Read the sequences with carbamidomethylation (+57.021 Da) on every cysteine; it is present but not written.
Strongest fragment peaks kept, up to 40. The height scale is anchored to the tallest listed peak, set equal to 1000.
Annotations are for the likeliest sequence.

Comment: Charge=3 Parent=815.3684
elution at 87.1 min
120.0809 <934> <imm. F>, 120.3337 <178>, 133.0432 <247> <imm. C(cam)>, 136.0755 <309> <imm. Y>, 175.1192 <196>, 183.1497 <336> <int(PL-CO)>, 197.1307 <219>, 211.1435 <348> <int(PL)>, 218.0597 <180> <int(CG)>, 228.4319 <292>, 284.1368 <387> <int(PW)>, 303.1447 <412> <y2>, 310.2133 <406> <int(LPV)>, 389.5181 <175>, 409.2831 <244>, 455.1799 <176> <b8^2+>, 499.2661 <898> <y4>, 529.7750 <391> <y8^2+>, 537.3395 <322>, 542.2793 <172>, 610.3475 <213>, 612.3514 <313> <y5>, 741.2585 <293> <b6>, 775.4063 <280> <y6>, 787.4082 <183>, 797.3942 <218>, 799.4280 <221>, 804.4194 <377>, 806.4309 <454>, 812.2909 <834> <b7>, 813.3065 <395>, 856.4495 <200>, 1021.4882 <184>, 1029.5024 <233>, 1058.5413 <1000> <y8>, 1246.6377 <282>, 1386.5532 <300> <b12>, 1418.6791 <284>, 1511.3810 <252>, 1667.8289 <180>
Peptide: AHCEENAPLCGFPWYLPVHF (90%)
Mods: only the fixed ones
Calculated monoisotopic mass: 2443.0878 Da
Error: -1.8 ppm
Intensity explained: 60%
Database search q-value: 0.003
Measured neutral mass: 2443.083 Da
Specificity: one end was not made by the enzyme

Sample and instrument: The biological source of the sample is Rattus norvegicus. The study profiles the proteins in two decellularized rat-derived scaffolds to judge their capacity to induce vascular regeneration as vascular grafts. It compares a decellularized polycaprolactone fiber skeleton reinforced biotube with decellularized thoracic artery using label-free proteomics. Recorded for this sample: material: decellularized polycaprolactone fiber reinforced biotube. The digestion used trypsin. Precursors were fragmented using HCD; instrument: Orbitrap Fusion.